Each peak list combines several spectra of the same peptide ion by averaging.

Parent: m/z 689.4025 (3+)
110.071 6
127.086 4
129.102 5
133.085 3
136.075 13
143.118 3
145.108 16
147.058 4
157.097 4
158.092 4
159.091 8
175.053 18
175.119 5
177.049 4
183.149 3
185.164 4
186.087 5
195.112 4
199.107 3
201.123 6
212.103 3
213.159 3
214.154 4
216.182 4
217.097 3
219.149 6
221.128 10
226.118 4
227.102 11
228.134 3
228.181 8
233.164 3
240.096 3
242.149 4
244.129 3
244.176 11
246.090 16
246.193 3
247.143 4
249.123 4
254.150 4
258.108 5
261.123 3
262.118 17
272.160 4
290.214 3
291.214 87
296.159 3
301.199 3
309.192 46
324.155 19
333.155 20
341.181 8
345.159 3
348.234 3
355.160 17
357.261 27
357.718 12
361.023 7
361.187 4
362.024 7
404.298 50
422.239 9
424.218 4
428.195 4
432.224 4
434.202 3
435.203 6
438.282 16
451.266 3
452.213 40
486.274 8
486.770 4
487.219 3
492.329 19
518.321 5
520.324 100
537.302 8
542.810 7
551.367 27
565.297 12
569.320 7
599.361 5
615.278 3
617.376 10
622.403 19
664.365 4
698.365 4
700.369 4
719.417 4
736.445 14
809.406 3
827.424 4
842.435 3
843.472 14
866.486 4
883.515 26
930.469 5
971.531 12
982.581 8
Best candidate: [+144.1021]-VIYPPEQLVFNAFLK[+144.1021]
P(correct): 99%
Also possible: none in contention
Modifications: an iTRAQ 4-plex tag on the N-terminus and an iTRAQ 4-plex tag on K15
Cleavages seen: 13 of 14
Order not fixed by the main ion series: P5-E6
Peak labels: y1 291.214; y2 404.298; y3 551.367; y4 622.403; y5 736.445; y6 883.515; y7 982.581; b1 244.176; b2 357.261; b3 520.324; b4 617.376; b6 843.472; b7 971.531; y5-NH3 719.417; y6-NH3 866.486; b4-H2O 599.361; a1 216.182; a3 492.329; NA-CO internal 158.092; LV-CO internal 185.164; NA internal 186.087; PP internal 195.112; PE-CO internal 199.107; LV internal 213.159; QL-CO internal 214.154; VF-CO internal 219.149; PE internal 227.102; EQ-H2O internal 240.096; QL internal 242.149; VF internal 247.143; EQ internal 258.108; YP internal 261.123; FN internal 262.118; PPE internal 324.155; FNA internal 333.155; PEQ internal 355.160; VFN internal 361.187; VFNA internal 432.224; PPEQ internal 452.213; YPPE internal 487.219; PPEQL internal 565.297; PPEQLV internal 664.365; imm. Y 136.075; cleaved tag 145.108

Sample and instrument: The sample material stems from Plasmodium falciparum. The method of fragmentation was HCD.